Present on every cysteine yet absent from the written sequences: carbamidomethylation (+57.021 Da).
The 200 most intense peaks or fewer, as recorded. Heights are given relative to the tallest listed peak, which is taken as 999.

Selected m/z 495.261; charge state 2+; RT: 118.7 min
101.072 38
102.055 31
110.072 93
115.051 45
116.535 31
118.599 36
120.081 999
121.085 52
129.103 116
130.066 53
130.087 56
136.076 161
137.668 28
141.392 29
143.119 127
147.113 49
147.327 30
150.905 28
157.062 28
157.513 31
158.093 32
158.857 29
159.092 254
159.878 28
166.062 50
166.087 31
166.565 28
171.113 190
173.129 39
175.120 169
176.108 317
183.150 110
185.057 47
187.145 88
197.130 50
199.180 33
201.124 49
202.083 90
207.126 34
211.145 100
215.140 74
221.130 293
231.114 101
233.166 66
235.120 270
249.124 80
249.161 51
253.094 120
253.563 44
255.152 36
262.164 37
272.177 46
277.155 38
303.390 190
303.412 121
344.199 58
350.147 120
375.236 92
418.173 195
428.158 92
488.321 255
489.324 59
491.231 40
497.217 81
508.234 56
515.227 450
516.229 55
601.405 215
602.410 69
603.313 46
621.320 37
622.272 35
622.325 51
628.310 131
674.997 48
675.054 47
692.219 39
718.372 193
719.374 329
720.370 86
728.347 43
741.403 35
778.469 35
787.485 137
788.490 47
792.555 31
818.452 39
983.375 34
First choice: FTILPHDF
How sure: confident, 98%
Runners-up: nothing close
Modified residues: none; Calculated monoisotopic mass: 988.5018 Da; Share of listed intensity explained: 32%; Bond coverage: 5 of 7; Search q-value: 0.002; Peptide ends: one end was not made by the enzyme
Explained peaks: immonium H = 110.072 | immonium F = 120.081 | immonium F iso1 = 121.085 | y1 = 166.087 | a2 = 221.130 | b2-H2O = 231.114 | b2 = 249.124 | b3-H2O = 344.199 | int PHD = 350.147 | y3 = 418.173 | y4-H2O = 497.217 | y4 = 515.227 | y4 iso1 = 516.229 | y5 = 628.310 | y6 = 741.403

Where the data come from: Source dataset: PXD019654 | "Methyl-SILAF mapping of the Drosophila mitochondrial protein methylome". The specimen is from Drosophila melanogaster. Peptides were generated by digestion with trypsin. Tandem mass spectra were obtained by HCD.